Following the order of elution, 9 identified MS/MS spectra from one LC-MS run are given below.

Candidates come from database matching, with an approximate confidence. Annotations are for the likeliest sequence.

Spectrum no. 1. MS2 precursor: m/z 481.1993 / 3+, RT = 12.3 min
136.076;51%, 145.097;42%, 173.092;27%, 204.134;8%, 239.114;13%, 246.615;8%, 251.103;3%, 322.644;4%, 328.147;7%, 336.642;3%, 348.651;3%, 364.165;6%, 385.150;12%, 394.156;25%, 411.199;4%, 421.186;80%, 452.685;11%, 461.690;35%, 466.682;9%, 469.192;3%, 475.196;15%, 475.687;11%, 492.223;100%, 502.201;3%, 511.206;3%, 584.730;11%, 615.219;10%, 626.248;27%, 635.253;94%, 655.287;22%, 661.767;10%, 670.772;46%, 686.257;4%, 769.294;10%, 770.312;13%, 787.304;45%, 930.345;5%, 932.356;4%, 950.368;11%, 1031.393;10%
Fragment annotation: y2 (204.134) | y3 (364.165) | y4 (421.186) | y5 (492.223) | y5++ (246.615) | y6 (655.287) | y6++ (328.147) | y7 (770.312) | y8 (930.345) | y9 (1031.393) | y10++ (584.730) | y11++ (635.253) | y12++ (670.772) | b2 (173.092) | b4 (411.199) | b6++ (336.642) | b7 (787.304) | b7++ (394.156) | b8 (950.368) | b8++ (475.687) | b9++ (511.206) | y11-H2O++ (626.248) | y12-H2O++ (661.767) | b7-H2O (769.294) | b7-H2O++ (385.150) | b8-H2O (932.356) | b8-H2O++ (466.682) | b9-H2O++ (502.201) | a2 (145.097) | precursor-H2O+++ (475.196) | int. TH (239.114) | immonium Y (136.076)
Candidate: TATHTC[Carbamidomethyl]DYAGC[Carbamidomethyl]GK - secure
Residues the ladder does not order: G12-K13

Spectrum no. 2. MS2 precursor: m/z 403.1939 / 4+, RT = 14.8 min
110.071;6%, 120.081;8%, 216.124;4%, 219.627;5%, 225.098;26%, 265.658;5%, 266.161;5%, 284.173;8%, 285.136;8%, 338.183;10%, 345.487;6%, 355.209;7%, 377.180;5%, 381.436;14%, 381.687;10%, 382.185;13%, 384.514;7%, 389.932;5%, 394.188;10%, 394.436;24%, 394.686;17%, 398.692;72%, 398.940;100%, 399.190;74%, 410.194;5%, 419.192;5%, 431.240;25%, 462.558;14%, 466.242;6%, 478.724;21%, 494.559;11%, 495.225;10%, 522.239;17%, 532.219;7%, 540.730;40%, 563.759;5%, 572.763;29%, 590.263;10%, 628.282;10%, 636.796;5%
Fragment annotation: y2 (284.173) | y3 (431.240) | y3++ (216.124) | y4++ (265.658) | y6++ (410.194) | y7++ (478.724) | y8++ (522.239) | y9++ (572.763) | y10++ (636.796) | y11+++ (462.558) | y12++++ (381.436) | b2 (225.098) | b3 (338.183) | b4 (466.242) | b9++ (540.730) | b10++ (590.263) | y2-H2O (266.161) | y9-H2O++ (563.759) | y10-NH3++ (628.282) | b9-NH3++ (532.219) | precursor-H2O++++ (398.692) | precursor-NH3++++ (398.940) | int. FH (285.136) | immonium H (110.071) | immonium F (120.081) | y12++++ isotope (381.687) | precursor-NH3++++ isotope (399.190)
Candidate: SHIQTSHC[Carbamidomethyl]EVFHK - secure
Residues the ladder does not order: C8-E9, H12-K13

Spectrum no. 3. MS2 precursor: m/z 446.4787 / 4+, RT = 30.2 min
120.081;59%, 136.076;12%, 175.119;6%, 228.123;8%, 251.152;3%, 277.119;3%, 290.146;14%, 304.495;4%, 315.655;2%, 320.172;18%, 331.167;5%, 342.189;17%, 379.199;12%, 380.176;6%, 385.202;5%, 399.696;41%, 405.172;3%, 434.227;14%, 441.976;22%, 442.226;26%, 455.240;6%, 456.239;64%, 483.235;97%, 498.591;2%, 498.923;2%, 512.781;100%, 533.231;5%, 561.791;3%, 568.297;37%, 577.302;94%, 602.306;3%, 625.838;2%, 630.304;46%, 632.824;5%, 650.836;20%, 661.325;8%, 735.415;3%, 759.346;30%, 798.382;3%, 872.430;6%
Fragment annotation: y1 (175.119) | y2 (290.146) | y3 (405.172) | y4 (533.231) | y5 (661.325) | y5++ (331.167) | y6 (798.382) | y6++ (399.696) | y7++ (456.239) | y7+++ (304.495) | y8++ (512.781) | y8+++ (342.189) | y9++ (577.302) | y9+++ (385.202) | y10++ (650.836) | y10+++ (434.227) | b2 (320.172) | b3 (483.235) | b4 (630.304) | b4++ (315.655) | b5 (759.346) | b5++ (380.176) | b6 (872.430) | b8++ (561.791) | b9++ (625.838) | b11+++ (498.591) | y9-H2O++ (568.297) | a3 (455.240) | a4 (602.306) | precursor-H2O++++ (441.976) | precursor-NH3++++ (442.226) | int. LH (251.152) | int. FE (277.119) | immonium F (120.081) | immonium Y (136.076) | b11+++ isotope (498.923)
Candidate: RYYFELLHKQDDR - secure
Residues the ladder does not order: R1-Y2

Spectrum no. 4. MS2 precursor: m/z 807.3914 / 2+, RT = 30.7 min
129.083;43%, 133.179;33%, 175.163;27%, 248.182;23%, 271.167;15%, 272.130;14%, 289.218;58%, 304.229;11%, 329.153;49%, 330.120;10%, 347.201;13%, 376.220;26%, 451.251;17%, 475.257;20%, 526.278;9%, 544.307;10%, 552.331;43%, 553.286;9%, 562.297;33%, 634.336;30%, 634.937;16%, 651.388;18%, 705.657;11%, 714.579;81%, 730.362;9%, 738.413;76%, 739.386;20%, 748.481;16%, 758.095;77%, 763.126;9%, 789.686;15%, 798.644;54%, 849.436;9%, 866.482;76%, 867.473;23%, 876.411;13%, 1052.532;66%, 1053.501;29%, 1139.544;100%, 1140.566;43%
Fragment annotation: y8 (1052.532) | y9 (1139.544) | y10++ (634.336) | b7 (876.411)
Candidate: VSC[Carbamidomethyl]KSWQSVTFER - probable
Residues the ladder does not order: V1-C3, W6-Q7, S8-R13

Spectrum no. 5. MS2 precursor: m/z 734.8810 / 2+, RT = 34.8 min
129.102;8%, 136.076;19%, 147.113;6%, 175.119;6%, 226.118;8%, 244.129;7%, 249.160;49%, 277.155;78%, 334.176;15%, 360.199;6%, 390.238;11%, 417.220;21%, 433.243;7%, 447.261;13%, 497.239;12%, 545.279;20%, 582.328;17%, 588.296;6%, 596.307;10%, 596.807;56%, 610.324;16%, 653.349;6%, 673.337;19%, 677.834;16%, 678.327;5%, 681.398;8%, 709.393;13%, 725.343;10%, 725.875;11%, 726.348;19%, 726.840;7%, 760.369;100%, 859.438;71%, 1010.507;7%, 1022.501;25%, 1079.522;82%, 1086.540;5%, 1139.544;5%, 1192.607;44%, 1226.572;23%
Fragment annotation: y1 (175.119) | y3 (360.199) | y4 (417.220) | y5 (545.279) | y6 (673.337) | y7 (760.369) | y8 (859.438) | y9 (1022.501) | y10 (1079.522) | y11 (1192.607) | y11++ (596.807) | y12++ (653.349) | b2 (277.155) | b3 (390.238) | b4 (447.261) | b5 (610.324) | b6 (709.393) | y11-NH3++ (588.296) | a2 (249.160) | a5 (582.328) | a6 (681.398) | precursor-H2O++ (725.875) | int. LGY (334.176) | int. LGYV (433.243) | immonium Y (136.076)
Candidate: YLLGYVSQQGGQR - secure
Residues the ladder does not order: G11-Q12

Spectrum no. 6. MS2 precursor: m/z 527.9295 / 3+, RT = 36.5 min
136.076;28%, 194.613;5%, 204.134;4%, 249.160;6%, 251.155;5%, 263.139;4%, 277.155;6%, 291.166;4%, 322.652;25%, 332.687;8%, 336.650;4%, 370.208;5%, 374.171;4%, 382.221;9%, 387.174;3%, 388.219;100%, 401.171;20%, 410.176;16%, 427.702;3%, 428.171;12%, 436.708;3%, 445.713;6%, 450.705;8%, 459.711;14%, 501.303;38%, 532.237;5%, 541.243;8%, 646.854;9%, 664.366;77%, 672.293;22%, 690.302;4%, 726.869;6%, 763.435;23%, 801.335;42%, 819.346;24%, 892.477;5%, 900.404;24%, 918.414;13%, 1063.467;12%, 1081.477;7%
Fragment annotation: y2 (204.134) | y3 (291.166) | y4 (388.219) | y4++ (194.613) | y5 (501.303) | y5++ (251.155) | y6 (664.366) | y6++ (332.687) | y7 (763.435) | y7++ (382.221) | y8 (892.477) | y11++ (646.854) | y12++ (726.869) | b5 (690.302) | b6 (819.346) | b6++ (410.176) | b7 (918.414) | b7++ (459.711) | b8 (1081.477) | b8++ (541.243) | y4-H2O (370.208) | b3-H2O (428.171) | b5-H2O (672.293) | b5-H2O++ (336.650) | b6-H2O (801.335) | b6-H2O++ (401.171) | b7-H2O (900.404) | b7-H2O++ (450.705) | b8-H2O (1063.467) | b8-H2O++ (532.237) | int. YL-CO (249.160) | int. VY (263.139) | int. YL (277.155) | int. PFE (374.171) | immonium Y (136.076)
Candidate: EC[Carbamidomethyl]RPFEVYLPSGK - secure
Residues the ladder does not order: R3-F5, G12-K13

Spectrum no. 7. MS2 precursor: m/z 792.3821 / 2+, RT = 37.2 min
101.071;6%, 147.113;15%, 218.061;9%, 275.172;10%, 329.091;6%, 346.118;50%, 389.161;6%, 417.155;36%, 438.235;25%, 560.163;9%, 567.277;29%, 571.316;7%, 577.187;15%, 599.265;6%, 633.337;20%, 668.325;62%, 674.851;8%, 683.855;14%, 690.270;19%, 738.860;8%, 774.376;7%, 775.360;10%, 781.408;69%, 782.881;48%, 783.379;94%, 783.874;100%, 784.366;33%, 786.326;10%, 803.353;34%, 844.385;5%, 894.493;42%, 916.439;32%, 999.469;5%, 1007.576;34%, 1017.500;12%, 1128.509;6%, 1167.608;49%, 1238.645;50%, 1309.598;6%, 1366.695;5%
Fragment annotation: y1 (147.113) | y2 (275.172) | y3 (438.235) | y4 (567.277) | y5 (668.325) | y6 (781.408) | y7 (894.493) | y8 (1007.576) | y9 (1167.608) | y10 (1238.645) | y11 (1366.695) | y11++ (683.855) | b2 (218.061) | b3 (346.118) | b4 (417.155) | b5 (577.187) | b6 (690.270) | b7 (803.353) | b8 (916.439) | b11 (1309.598) | y11-H2O++ (674.851) | b3-NH3 (329.091) | b5-NH3 (560.163) | b7-NH3 (786.326) | b9-H2O (999.469) | b10-H2O (1128.509) | a4 (389.161) | a7 (775.360) | precursor-H2O++ (783.379) | precursor-NH3++ (783.874) | immonium Q (101.071)
Candidate: C[Carbamidomethyl]GQAC[Carbamidomethyl]LLLTEYQK - secure
Residues the ladder does not order: C1-G2

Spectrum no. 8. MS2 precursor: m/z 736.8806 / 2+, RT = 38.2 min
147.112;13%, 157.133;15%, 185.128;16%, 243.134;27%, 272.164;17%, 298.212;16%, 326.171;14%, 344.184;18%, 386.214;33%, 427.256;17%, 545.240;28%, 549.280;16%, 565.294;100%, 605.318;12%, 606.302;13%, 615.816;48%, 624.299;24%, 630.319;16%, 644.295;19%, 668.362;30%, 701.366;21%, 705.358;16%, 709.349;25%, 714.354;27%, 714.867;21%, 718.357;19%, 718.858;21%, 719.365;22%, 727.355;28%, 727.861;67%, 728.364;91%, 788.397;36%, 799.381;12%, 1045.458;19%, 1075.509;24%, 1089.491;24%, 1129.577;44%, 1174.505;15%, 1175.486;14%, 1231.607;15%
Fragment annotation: y6 (701.366) | y7 (788.397) | y10 (1129.577) | y10++ (565.294) | y11++ (615.816) | b2 (243.134) | b3 (344.184) | b3-H2O (326.171) | precursor-H2O++ (727.861) | precursor-NH3++ (728.364)
Candidate: EITPMLSGLQNNR - probable
Residues the ladder does not order: E1-I2, P4-L6, G8-R13

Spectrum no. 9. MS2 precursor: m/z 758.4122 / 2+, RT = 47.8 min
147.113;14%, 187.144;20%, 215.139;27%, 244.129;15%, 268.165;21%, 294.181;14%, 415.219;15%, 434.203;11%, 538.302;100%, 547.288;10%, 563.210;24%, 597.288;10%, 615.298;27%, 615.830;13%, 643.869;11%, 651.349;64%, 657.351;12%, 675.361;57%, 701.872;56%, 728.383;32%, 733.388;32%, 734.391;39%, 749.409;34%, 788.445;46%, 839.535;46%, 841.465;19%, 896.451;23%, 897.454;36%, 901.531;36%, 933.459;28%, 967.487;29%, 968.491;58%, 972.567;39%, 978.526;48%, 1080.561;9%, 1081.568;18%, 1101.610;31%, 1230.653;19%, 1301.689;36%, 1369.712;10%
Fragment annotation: y1 (147.113) | y2 (294.181) | y4 (538.302) | y5 (675.361) | y6 (788.445) | y7 (901.531) | y8 (972.567) | y9 (1101.610) | y10 (1230.653) | y10++ (615.830) | y11 (1301.689) | y11++ (651.349) | y12++ (701.872) | b2 (215.139) | b4 (415.219) | b6 (615.298) | b7 (728.383) | b8 (841.465) | b9 (978.526) | b12 (1369.712) | b3-H2O (268.165) | b6-H2O (597.288) | a2 (187.144) | precursor-H2O++ (749.409)
Candidate: ITAEEALLHPFFK - secure
Residues the ladder does not order: P10-F11

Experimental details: Sample details: run type: standard. MS2 fragmentation method: HCD. The peptides are synthetic standards.